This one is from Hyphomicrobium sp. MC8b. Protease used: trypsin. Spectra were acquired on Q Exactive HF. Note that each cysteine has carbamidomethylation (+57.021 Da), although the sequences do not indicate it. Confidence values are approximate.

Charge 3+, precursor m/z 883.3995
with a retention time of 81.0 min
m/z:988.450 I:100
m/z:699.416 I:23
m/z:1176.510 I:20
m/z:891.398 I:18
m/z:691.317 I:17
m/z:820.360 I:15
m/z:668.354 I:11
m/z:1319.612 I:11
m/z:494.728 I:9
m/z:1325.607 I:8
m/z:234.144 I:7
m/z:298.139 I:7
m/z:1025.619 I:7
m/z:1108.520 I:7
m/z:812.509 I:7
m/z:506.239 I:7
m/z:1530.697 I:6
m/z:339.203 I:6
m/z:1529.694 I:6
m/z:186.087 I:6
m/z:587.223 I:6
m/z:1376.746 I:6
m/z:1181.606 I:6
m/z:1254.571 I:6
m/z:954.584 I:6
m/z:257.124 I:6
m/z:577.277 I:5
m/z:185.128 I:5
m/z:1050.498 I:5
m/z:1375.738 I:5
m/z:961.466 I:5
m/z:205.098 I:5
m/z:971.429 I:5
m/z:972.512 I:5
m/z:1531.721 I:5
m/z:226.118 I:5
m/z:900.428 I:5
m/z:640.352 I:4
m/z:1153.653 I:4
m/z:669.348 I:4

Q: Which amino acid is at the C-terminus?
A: The residue is arginine (R).

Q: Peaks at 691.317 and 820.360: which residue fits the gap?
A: The two peaks differ by 129.043; this matches glutamate (E), residue mass 129.043.

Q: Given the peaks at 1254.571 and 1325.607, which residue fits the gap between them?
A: Observed difference: 71.036. Matching residue: alanine (A). Residue mass: 71.037.

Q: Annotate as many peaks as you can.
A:
- 506.239: y4
- 577.277: y5 +A
- 691.317: y6 +N
- 820.360: y7 +E
- 891.398: y8 +A
- 988.450: y9 +P
- 494.728: y9++
- 1176.510: y11 +GM
- 205.098: b2 +GF
- 668.354: b6
- 1254.571: b11
- 1325.607: b12 +A
- 1529.694: b14 +FG
- 971.429: y9-NH3
- 640.352: a6
- 186.087: internal-NA
- 257.124: internal-NAA
- 298.139: internal-PAE
- 587.223: internal-PMGWD
- 1530.697: b14 isotope

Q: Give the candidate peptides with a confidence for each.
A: GFNVLHPMGWDAFGMPAENAAMER
Certainty: almost certain

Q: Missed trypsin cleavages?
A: No site was missed.

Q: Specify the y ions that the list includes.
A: y4, y5, y6, y7, y8, y9 and y11.

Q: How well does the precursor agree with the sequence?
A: Computed m/z 883.3996, giving -0.1 ppm error.

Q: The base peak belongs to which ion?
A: The peak at m/z 988.450 is y9: the last 9 residues (PAENAAMER), charge 1+.